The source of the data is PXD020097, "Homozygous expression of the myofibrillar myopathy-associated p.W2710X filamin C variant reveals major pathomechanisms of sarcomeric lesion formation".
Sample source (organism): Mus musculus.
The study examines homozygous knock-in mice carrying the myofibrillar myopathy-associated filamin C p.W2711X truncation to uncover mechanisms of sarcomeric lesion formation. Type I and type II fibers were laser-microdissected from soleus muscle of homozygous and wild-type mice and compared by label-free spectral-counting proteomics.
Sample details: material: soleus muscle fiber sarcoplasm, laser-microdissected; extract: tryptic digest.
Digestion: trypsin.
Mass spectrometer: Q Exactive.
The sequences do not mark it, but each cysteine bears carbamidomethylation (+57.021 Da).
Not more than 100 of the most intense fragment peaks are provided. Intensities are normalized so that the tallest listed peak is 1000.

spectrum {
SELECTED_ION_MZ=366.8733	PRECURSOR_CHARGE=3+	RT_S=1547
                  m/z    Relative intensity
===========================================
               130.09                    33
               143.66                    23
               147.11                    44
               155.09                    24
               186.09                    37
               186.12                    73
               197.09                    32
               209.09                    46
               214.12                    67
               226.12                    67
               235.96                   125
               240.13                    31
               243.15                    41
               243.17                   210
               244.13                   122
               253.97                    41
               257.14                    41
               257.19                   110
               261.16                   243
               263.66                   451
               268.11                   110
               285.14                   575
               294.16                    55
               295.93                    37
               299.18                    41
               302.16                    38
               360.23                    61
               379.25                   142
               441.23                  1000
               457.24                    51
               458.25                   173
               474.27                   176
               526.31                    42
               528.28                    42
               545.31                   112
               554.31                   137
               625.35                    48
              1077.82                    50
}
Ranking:
1. FHK(+27.99)IANVNK | strong
Modified residues: formylation on K3
Chemical formula: C50H79N15O13
Matched intensity: 63%
Order not fixed by the main ion series: F1-H2
Fragment annotation: y(1) 147.11, y(2) 261.16, y(3) 360.23, y(4) 474.27, y(5) 545.31, b(2) 285.14, b(3) 441.23, b(4) 554.31, b(5) 625.35, y(1)-NH3 130.09, y(2)-H2O 243.15, y(2)-NH3 244.13, y(4)-NH3 457.24, y(5)-NH3 528.28, a(2) 257.14, a(4) 526.31, int(AN) 186.09, int(NV-CO) 186.12, int(NV) 214.12, int(HK(+27.99)) 294.16